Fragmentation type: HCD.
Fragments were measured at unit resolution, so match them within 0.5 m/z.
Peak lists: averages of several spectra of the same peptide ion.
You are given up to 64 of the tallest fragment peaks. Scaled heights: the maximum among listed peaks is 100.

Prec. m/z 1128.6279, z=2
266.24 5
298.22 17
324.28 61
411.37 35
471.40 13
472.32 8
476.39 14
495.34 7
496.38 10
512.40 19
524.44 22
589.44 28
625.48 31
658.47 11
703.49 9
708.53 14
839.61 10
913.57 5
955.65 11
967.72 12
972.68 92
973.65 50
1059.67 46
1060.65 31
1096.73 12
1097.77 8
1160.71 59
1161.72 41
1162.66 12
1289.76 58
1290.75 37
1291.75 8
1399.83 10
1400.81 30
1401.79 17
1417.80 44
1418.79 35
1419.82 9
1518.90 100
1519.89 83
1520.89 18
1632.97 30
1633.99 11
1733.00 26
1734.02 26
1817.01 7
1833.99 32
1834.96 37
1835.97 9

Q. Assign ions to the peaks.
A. 471.40 y4 | 972.68 y9 | 1059.67 y10 | 1160.71 y11 | 1289.76 y12 | 1417.80 y13 | 1518.90 y14 | 1733.00 y16 | 1833.99 y17 | 324.28 b3 | 524.44 b5 | 625.48 b6 | 839.61 b8 | 967.72 b9 | 1096.73 b10 | 658.47 y6-NH3 | 955.65 y9-NH3 | 1399.83 y13-H2O | 1400.81 y13-NH3 | 1817.01 y17-NH3 | 496.38 a5 | 973.65 y9 13C | 1060.65 y10 13C | 1097.77 b10 13C | 1161.72 y11 13C | 1290.75 y12 13C | 1401.79 y13-NH3 13C | 1418.79 y13 13C | 1519.89 y14 13C | 1734.02 y16 13C | 1834.96 y17 13C

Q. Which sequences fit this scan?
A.
1. LPLVTTLTQETSPSIFGNPIK: 99%

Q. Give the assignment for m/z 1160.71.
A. At m/z 1160.71 the ion is y11, which denotes the last 11 residues (TSPSIFGNPIK), charge 1+.

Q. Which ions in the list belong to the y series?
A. y4, y9, y10, y11, y12, y13, y14, y16 and y17.